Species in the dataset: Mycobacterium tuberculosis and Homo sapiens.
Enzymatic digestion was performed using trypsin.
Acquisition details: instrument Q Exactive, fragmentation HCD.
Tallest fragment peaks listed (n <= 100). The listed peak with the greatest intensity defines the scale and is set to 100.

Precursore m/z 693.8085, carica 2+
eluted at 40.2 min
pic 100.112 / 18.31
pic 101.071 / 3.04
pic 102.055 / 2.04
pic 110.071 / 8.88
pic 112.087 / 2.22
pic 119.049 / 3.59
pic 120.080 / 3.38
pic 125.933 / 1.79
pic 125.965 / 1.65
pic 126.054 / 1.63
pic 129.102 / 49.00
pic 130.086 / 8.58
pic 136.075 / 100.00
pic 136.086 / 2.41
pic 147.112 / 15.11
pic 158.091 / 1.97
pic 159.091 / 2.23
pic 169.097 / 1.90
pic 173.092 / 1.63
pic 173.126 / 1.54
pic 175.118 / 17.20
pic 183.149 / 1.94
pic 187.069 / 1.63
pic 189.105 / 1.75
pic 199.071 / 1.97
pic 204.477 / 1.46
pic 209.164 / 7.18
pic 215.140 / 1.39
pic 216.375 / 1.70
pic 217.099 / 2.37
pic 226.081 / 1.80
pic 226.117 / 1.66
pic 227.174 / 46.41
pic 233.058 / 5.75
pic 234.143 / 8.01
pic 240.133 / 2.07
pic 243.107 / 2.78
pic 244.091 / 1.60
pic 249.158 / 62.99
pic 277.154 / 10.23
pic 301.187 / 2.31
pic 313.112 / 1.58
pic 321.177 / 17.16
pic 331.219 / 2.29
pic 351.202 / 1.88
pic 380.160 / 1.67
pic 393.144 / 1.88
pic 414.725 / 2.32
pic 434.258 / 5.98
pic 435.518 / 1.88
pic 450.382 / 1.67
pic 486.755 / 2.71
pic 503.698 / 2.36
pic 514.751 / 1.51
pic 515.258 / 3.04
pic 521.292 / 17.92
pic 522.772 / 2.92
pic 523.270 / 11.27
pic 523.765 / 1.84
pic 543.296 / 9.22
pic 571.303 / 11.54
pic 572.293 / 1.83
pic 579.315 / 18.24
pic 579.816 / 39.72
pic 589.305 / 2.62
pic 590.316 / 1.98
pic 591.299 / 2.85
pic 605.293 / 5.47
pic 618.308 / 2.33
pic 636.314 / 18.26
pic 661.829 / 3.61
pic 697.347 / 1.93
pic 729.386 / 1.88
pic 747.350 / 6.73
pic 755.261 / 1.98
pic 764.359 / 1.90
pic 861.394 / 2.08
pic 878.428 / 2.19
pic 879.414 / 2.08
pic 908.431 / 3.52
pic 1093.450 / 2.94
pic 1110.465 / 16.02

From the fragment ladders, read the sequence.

Taking the precursor at m/z 693.8085 with its charge of 2+, we get a neutral mass of 1385.602 Da.

y ions in order from the C-terminus, measured from water plus a proton (19.018):
y1 147.112: +128.094 = K
y2 234.143: +87.031 = S
y3 321.177: +87.034 = S
y4 434.258: +113.081 = L/I
y5 521.292: +87.034 = S
y6 636.314: +115.022 = D
y8 878.428: +242.114 = a gap consistent with E + L/I, or N + Q
y10 1110.465: +232.037 = a gap consistent with C + E
Last y -> MH+ (whole peptide): 276.14 = a gap consistent with L/I + Y

The b series is read from the N-terminus and starts from a proton (1.007):
b2 277.154: +276.147 = a gap consistent with L/I + Y
b3 380.160: +103.006 = C

Joining the ladders at b 380.160 and y 878.428: 129.03 = E

The steps fix [gap 276.147]CE[gap 242.114]DSLSSK, where a mass stands for residues that they leave open. L stands for leucine or isoleucine, which have the same mass.

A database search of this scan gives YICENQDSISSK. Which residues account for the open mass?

YI accounts for the 276.147 gap (calc. 276.147).
NQ accounts for the 242.114 gap (calc. 242.102).
Peptide mass: 1385.613 Da (calculated).

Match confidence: 99%
What each peak is: 101.07 is immonium Q | 102.06 is immonium E | 129.10 is y1-H2O | 130.09 is y1-NH3 | 136.08 is immonium Y | 147.11 is y1 | 189.11 is internal-IC-CO | 217.10 is internal-IC | 226.08 is internal-EN-H2O | 233.06 is internal-CE | 234.14 is y2 | 243.11 is internal-NQ | 244.09 is internal-EN | 249.16 is a2 | 277.15 is b2 | 321.18 is y3 | 380.16 is b3 | 434.26 is y4 | 521.29 is y5 | 618.31 is y6-H2O | 636.31 is y6 | 747.35 is y7-NH3 | 861.39 is y8-NH3 | 878.43 is y8 | 1093.45 is y10-NH3 | 1110.47 is y10